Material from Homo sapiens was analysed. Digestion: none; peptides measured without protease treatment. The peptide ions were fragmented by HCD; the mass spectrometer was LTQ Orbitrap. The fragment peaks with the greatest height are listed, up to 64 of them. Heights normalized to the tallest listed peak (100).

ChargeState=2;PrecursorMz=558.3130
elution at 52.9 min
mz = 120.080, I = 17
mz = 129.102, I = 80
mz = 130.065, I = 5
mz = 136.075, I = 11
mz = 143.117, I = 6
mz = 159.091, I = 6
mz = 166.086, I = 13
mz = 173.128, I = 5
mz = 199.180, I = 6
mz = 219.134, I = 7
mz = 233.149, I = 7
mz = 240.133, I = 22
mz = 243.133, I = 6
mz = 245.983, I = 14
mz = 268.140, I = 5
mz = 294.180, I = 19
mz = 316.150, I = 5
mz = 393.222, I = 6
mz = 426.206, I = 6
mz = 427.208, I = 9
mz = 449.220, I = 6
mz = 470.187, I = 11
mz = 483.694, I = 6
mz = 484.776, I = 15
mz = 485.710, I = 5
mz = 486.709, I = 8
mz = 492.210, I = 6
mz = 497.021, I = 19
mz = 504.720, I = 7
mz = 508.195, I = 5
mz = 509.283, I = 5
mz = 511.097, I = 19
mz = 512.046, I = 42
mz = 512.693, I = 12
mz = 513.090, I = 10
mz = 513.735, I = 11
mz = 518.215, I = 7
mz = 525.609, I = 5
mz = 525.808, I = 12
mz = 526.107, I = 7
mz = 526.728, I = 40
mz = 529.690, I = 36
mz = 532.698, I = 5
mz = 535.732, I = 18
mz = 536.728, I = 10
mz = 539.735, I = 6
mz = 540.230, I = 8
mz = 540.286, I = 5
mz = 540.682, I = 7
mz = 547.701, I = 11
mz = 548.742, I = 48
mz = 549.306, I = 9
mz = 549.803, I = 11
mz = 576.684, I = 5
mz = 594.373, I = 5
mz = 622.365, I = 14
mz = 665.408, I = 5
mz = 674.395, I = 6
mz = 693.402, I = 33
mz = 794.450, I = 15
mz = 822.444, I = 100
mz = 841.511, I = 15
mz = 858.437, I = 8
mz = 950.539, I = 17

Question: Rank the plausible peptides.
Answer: (pyro)-QRIQLAEKF (99%)

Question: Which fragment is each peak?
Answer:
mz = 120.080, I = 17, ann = immonium F
mz = 129.102, I = 80, ann = unassigned
mz = 130.065, I = 5, ann = unassigned
mz = 136.075, I = 11, ann = unassigned
mz = 143.117, I = 6, ann = unassigned
mz = 159.091, I = 6, ann = unassigned
mz = 166.086, I = 13, ann = y(1)
mz = 173.128, I = 5, ann = unassigned
mz = 199.180, I = 6, ann = unassigned
mz = 219.134, I = 7, ann = unassigned
mz = 233.149, I = 7, ann = unassigned
mz = 240.133, I = 22, ann = unassigned
mz = 243.133, I = 6, ann = unassigned
mz = 245.983, I = 14, ann = unassigned
mz = 268.140, I = 5, ann = b(2)
mz = 294.180, I = 19, ann = y(2)
mz = 316.150, I = 5, ann = unassigned
mz = 393.222, I = 6, ann = unassigned
mz = 426.206, I = 6, ann = unassigned
mz = 427.208, I = 9, ann = unassigned
mz = 449.220, I = 6, ann = unassigned
mz = 470.187, I = 11, ann = unassigned
mz = 483.694, I = 6, ann = unassigned
mz = 484.776, I = 15, ann = unassigned
mz = 485.710, I = 5, ann = unassigned
mz = 486.709, I = 8, ann = unassigned
mz = 492.210, I = 6, ann = unassigned
mz = 497.021, I = 19, ann = unassigned
mz = 504.720, I = 7, ann = unassigned
mz = 508.195, I = 5, ann = unassigned
mz = 509.283, I = 5, ann = b(4)
mz = 511.097, I = 19, ann = unassigned
mz = 512.046, I = 42, ann = unassigned
mz = 512.693, I = 12, ann = unassigned
mz = 513.090, I = 10, ann = unassigned
mz = 513.735, I = 11, ann = unassigned
mz = 518.215, I = 7, ann = unassigned
mz = 525.609, I = 5, ann = unassigned
mz = 525.808, I = 12, ann = unassigned
mz = 526.107, I = 7, ann = unassigned
mz = 526.728, I = 40, ann = unassigned
mz = 529.690, I = 36, ann = unassigned
mz = 532.698, I = 5, ann = unassigned
mz = 535.732, I = 18, ann = unassigned
mz = 536.728, I = 10, ann = unassigned
mz = 539.735, I = 6, ann = unassigned
mz = 540.230, I = 8, ann = unassigned
mz = 540.286, I = 5, ann = unassigned
mz = 540.682, I = 7, ann = unassigned
mz = 547.701, I = 11, ann = unassigned
mz = 548.742, I = 48, ann = unassigned
mz = 549.306, I = 9, ann = prec-H2O(2+)
mz = 549.803, I = 11, ann = prec-NH3(2+)
mz = 576.684, I = 5, ann = unassigned
mz = 594.373, I = 5, ann = a(5)
mz = 622.365, I = 14, ann = b(5)
mz = 665.408, I = 5, ann = a(6)
mz = 674.395, I = 6, ann = unassigned
mz = 693.402, I = 33, ann = b(6)
mz = 794.450, I = 15, ann = a(7)
mz = 822.444, I = 100, ann = b(7)
mz = 841.511, I = 15, ann = unassigned
mz = 858.437, I = 8, ann = unassigned
mz = 950.539, I = 17, ann = b(8)

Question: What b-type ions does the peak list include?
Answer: b2, b4, b5, b6, b7 and b8.

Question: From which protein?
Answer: Cap-specific mRNA (nucleoside-2'-O-)-methyltransferase 1 (CMTR1, Q8N1G2), residues 678 to 686.